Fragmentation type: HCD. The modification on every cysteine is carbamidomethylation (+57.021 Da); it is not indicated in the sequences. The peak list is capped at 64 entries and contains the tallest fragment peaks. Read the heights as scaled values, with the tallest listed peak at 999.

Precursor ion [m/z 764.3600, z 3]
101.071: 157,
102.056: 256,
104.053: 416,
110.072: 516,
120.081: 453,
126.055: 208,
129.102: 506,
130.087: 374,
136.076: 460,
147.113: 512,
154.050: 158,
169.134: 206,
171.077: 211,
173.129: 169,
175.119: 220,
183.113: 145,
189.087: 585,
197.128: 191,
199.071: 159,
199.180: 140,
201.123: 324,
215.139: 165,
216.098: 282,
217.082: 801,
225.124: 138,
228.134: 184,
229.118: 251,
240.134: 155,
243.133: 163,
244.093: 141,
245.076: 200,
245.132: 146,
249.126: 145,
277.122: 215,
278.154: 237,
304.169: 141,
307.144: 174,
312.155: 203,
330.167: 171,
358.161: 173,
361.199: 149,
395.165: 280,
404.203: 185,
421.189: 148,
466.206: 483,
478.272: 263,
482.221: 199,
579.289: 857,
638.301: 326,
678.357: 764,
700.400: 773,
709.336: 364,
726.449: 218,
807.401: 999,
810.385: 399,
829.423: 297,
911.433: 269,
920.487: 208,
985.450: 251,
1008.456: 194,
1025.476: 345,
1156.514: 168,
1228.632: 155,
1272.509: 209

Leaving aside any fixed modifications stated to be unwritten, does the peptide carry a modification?
Modifications to report: none.

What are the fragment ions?
* 147.11 = y1+
* 278.15 = y2+
* 478.27 = y4+
* 638.30 = y5+
* 709.34 = y6+
* 810.39 = y7+
* 911.43 = y8+
* 1025.48 = y9+
* 1156.51 = y10+
* 395.17 = b4+
* 466.21 = b5+
* 579.29 = b6+
* 678.36 = b7+
* 807.40 = b8+
* 404.20 = b8++
* 920.49 = b9+
* 129.10 = y1-H2O+
* 130.09 = y1-NH3+
* 1008.46 = y9-NH3+
* 173.13 = int LS-CO
* 183.11 = int LS-H2O
* 201.12 = int LS
* 215.14 = int EL-CO
* 216.10 = int NT
* 225.12 = int EL-H2O
* 229.12 = int VE
* 243.13 = int EL
* 245.13 = int LM
* 312.16 = int ELS-H2O
* 330.17 = int ELS
* 102.06 = Imm-E
* 104.05 = Imm-M
* 110.07 = Imm-H

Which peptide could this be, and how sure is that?
AAHDALVELSGAMNTTACSLMK [0.90]

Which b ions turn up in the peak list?
b4, b5, b6, b7, b8 and b9.

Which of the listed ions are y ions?
y1, y2, y4, y5, y6, y7, y8, y9 and y10.

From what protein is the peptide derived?
Fumarate hydratase, mitochondrial (FH, P07954), residues 316 to 337.

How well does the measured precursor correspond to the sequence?
Error -7.6 ppm vs. calculated m/z 764.3658.